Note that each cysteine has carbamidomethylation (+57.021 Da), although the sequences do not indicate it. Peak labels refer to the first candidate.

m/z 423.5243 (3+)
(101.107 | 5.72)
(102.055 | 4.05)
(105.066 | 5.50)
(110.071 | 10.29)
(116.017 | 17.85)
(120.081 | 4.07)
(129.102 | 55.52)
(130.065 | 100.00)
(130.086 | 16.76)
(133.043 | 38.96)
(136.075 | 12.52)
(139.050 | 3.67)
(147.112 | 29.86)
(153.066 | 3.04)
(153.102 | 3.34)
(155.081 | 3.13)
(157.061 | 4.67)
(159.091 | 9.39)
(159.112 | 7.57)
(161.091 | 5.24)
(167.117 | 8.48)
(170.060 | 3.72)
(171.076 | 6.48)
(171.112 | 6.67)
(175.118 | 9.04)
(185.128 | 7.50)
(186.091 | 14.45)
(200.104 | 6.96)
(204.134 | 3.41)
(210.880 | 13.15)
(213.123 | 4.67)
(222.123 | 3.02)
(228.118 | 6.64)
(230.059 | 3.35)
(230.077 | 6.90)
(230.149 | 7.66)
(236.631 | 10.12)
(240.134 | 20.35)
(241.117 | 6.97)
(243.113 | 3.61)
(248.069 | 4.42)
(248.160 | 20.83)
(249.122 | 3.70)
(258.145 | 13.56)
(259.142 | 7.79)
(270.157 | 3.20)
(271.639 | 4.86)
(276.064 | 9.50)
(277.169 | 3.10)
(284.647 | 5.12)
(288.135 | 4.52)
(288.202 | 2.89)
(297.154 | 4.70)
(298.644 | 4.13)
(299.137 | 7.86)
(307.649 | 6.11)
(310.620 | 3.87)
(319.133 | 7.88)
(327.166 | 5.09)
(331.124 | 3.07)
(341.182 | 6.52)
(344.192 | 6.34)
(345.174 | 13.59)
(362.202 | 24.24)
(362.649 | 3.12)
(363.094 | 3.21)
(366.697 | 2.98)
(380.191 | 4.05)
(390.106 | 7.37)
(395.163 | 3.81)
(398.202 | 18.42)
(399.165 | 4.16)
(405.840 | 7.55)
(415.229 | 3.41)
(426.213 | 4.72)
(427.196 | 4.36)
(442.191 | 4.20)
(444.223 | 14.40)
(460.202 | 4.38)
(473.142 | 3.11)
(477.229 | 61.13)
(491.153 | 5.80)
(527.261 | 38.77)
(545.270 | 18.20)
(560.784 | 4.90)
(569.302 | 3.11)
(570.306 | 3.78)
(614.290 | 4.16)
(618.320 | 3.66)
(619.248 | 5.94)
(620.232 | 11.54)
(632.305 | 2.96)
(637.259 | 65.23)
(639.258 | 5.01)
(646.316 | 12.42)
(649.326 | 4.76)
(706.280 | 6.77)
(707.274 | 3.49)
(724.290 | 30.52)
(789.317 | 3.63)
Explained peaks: {"a1": 101.107, "Imm-E": 102.055, "y1-H2O": 129.102, "y1-NH3": 130.086, "Imm-C(cam)": 133.043, "y1": 147.112, "Imm-W": 159.091, "internal-SC-H2O": 230.059, "internal-DN": 230.077, "a2": 230.149, "b2-H2O": 240.134, "b2-NH3": 241.117, "internal-SC": 248.069, "y2": 248.160, "b2": 258.145, "internal-CD": 276.064, "internal-WT": 288.135, "b5-H2O++": 307.649, "y5-NH3++": 310.620, "y5++": 319.133, "internal-DNT": 331.124, "y3-H2O": 344.192, "y3-NH3": 345.174, "y3": 362.202, "y6++": 362.649, "internal-SCD": 363.094, "internal-CDN": 390.106, "b3-H2O": 426.213, "b3-NH3": 427.196, "b3": 444.223, "y4-NH3": 460.202, "y4": 477.229, "internal-CDNT": 491.153, "b4-H2O": 527.261, "b4": 545.270, "b5-H2O": 614.290, "y5-H2O": 619.248, "y5-NH3": 620.232, "b5": 632.305, "y5": 637.259, "y6-H2O": 706.280, "y6": 724.290}
Peptide: KEWTSCDNTK
Assignment confidence: firm
Mods: only the fixed ones | Formula: C52H81N15O20S | Monoisotopic mass: 1267.5503 Da | Precursor mass error: +0.6 ppm | Cleavages seen: 8 of 9 | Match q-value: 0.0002 | Protein: Hornerin-like (LOC116306447, A0A6P8J2T0) | Neutral mass: 1267.551 Da

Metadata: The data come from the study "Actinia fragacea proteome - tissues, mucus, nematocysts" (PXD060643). The analysed material came from Actinia fragacea. Proteome survey of the sea anemone Actinia fragacea, comparing the venomous nematocyst extract with four tissues (acrorhagi, tentacles, mesenteric filaments, column) and mucus secretion. Nematocysts were isolated from pooled tentacles of specimen batches, and tissues and mucus were dissected from three specimens, to catalogue toxins, antimicrobial peptides and other bioactive proteins. Experimental condition: material: nematocysts; extract: SDT buffer protein extract, trypsin digest. The enzyme used for digestion was trypsin. The experiment used Q Exactive HF as its mass spectrometer.